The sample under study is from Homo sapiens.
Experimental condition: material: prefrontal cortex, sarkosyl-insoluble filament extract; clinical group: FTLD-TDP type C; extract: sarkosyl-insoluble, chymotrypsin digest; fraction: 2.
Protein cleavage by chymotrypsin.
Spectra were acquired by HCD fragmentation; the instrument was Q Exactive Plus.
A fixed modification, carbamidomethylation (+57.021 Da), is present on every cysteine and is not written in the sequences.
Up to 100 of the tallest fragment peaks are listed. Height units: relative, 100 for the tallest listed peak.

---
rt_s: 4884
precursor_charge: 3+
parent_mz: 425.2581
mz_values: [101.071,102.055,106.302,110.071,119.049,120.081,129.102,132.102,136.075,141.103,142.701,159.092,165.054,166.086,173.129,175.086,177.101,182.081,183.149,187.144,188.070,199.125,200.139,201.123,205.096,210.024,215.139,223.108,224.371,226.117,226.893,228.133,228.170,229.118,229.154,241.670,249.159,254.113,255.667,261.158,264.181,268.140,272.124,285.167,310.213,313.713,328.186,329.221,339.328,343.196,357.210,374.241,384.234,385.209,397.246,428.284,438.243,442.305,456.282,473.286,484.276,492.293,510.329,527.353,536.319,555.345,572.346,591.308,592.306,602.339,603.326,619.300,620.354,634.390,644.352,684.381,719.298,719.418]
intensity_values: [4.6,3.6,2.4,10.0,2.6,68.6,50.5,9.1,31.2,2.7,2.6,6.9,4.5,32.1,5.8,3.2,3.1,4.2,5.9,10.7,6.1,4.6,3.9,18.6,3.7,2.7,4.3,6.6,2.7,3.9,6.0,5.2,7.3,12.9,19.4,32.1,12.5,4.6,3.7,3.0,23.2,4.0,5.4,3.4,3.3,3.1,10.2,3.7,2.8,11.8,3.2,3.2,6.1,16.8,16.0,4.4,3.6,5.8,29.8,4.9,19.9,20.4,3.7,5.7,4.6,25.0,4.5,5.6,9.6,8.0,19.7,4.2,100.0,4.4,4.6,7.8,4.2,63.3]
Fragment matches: y1 +F (166.086), y2 +G (223.108), y4 +RL (492.293), y5 +Q (620.354), y6 +V (719.418), b2 +VK (228.170), b3 +D (343.196), b4 +L (456.282), b5 +V (555.345), y2-H2O (205.096), y5-NH3 (603.326), a4 (428.284), a5 (527.353), int(VQ-CO) (200.139), int(DL-CO) (201.123), int(VQ) (228.133), int(DL) (229.118), int(QR) (285.167), int(DLV) (328.186), int(KDL) (357.210), int(VQR) (384.234), immonium Q (101.071), immonium F (120.081)
Potential peptides: {"VKDLVVQRLGF": "99%"}
Mods: none; Monoisotopic mass: 1272.7554 Da; Precursor mass error: -2.3 ppm; Explained intensity: 51%; Cleavages seen: 8 of 10; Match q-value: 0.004; Protein's organism: Homo sapiens; Neutral mass: 1272.752 Da; Stretches of unproven order: V1-K2, R8-L9